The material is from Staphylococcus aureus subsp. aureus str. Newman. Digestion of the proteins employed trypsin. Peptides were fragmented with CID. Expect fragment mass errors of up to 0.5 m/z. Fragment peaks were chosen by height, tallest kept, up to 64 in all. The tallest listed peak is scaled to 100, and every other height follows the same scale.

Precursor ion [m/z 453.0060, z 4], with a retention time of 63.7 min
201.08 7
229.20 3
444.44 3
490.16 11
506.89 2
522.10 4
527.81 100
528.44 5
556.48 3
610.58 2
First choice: DIINHLNYKQPQVVK, probability 0.90
PTMs: none
Precursor mass error: +0.2 ppm
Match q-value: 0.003
Protein: Transcriptional regulator SarA (sarA, A6QES8)
Residues: 55-69
Assigned peaks: [(527.81, "y13^3+"), (490.16, "y12^3+"), (201.08, "a2"), (556.48, "b9^2+")]